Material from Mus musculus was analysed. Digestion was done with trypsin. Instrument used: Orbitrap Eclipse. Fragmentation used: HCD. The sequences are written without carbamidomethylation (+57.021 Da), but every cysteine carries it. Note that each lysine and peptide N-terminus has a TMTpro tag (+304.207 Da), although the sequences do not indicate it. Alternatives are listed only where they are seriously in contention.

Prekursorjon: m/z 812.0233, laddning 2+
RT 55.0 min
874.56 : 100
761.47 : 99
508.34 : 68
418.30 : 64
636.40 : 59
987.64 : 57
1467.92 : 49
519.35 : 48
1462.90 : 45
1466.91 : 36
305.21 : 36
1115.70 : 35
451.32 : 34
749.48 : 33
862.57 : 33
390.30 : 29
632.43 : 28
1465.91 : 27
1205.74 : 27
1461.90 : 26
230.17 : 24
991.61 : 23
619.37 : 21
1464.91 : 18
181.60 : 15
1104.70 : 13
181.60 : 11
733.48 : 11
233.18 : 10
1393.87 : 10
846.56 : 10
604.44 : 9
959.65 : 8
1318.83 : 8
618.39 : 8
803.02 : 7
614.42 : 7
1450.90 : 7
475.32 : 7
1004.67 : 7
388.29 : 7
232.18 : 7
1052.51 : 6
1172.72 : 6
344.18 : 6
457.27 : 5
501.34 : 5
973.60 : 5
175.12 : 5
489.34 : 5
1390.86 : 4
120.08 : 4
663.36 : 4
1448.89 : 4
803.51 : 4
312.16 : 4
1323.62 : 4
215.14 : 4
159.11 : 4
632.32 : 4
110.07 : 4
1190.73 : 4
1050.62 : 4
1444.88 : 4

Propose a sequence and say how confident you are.
LTLELIQGK (0.99)

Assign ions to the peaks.
874.56 [b5], 761.47 [b4], 508.34 [y2], 418.30 [b1], 636.40 [y3], 987.64 [b6], 519.35 [b2], 305.21 [intact tag], 1115.70 [b7], 451.32 [y1], 749.48 [y4], 862.57 [y5], 390.30 [a1], 632.43 [b3], 1205.74 [y8], 991.61 [y6], 619.37 [y3-NH3], 1104.70 [y7], 733.48 [a4], 846.56 [a5], 604.44 [a3], 959.65 [a6], 618.39 [y3-H2O], 803.02 [p-H2O++], 614.42 [b3-H2O], 1172.72 [b8], 344.18 [int. TLE], 457.27 [int. TLEL], 501.34 [b2-H2O], 973.60 [y6-H2O], 803.51 [p-NH3++], 215.14 [int. TL]

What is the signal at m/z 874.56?
The signal at m/z 874.56 corresponds to b5, namely the first 5 residues (LTLEL), charge 1+.